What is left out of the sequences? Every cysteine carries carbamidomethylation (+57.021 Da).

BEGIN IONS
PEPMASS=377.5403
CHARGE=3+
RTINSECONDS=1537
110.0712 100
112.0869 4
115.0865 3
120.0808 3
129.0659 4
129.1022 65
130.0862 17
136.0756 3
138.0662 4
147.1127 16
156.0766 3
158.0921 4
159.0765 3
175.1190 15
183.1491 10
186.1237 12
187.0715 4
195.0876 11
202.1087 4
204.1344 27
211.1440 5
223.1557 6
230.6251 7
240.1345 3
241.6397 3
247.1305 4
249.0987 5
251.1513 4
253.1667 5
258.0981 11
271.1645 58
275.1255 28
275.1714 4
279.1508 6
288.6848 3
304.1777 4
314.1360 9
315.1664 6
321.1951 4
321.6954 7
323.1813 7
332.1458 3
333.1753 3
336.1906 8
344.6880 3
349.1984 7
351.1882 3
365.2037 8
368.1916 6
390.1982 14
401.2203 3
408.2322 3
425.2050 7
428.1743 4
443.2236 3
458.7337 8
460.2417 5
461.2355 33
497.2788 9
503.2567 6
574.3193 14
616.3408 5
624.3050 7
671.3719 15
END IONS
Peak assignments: 147.1127 -> y1 +K | 204.1344 -> y2 +G | 333.1753 -> y3 +E | 390.1982 -> y4 +G | 461.2355 -> y5 +A | 574.3193 -> y6 +L | 671.3719 -> y7 +P | 336.1906 -> y7++ | 497.2788 -> y10++ +HGK | 275.1255 -> b2 +HH | 138.0662 -> b2++ | 332.1458 -> b3 +G | 460.2417 -> b4 +K | 230.6251 -> b4++ | 279.1508 -> b5++ +P | 129.1022 -> y1-H2O | 130.0862 -> y1-NH3 | 186.1237 -> y2-H2O | 315.1664 -> y3-H2O | 314.1360 -> b3-H2O | 247.1305 -> a2 | 129.0659 -> int(AG) | 159.0765 -> int(GE-CO) | 183.1491 -> int(PL-CO) | 187.0715 -> int(GE) | 195.0876 -> int(HG) | 211.1440 -> int(PL) | 323.1813 -> int(HGK) | 110.0712 -> imm H
Peptide: HHGKPLAGEGK [very high, 99%]
Mods: none | Molecular formula: C49H79N17O14 | Theoretical neutral mass: 1129.5992 Da | Precursor mass error: -0.1 ppm | Bonds covered: 10 of 10 | Precursor neutral mass: 1129.599 Da

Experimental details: Proteins were proteolysed with trypsin. Fragment spectra were generated by HCD and measured on Orbitrap Exploris 480.